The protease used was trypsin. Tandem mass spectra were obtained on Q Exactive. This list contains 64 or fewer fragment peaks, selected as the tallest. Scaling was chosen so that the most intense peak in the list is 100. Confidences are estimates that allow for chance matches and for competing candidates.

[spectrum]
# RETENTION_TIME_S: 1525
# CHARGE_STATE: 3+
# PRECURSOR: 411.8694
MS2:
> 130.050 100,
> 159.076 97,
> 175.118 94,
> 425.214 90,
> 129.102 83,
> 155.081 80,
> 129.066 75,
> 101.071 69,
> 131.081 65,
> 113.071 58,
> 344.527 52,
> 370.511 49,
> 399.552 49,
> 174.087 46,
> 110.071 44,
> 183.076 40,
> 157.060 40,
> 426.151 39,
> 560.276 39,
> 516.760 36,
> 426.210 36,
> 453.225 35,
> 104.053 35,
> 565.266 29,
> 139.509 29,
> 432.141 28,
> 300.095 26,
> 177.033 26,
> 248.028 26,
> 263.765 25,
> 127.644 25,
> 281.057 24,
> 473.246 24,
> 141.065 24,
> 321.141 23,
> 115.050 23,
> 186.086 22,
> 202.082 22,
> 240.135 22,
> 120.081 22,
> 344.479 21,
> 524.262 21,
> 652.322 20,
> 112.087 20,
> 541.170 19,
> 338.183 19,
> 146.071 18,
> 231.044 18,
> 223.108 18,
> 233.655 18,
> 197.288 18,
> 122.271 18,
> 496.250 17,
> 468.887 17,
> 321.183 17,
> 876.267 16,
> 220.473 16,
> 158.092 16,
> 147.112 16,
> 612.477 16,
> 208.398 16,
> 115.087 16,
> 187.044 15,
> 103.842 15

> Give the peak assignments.
y1 +R at 175.118, y3 +MF at 453.225, y4 +A at 524.262, y5 +Q at 652.322, y7^2 +HR at 473.246, y8^2 +S at 516.760, y9^2 +S at 560.276, b2 +NS at 202.082, y1-17 at 158.092, a2 at 174.087, immonium Q at 101.071, immonium M at 104.053, immonium H at 110.071, immonium R-17 at 112.087, immonium F at 120.081

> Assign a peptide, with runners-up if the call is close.
- NSSHRQAMFR (0.99)

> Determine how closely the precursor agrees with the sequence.
The theoretical m/z is 411.8684, which gives an error of +2.5 ppm.

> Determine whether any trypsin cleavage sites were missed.
The enzyme failed to cut after R5, giving a count of 1.

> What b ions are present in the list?
b2.

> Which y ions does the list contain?
y1, y3, y4, y5, y7, y8 and y9.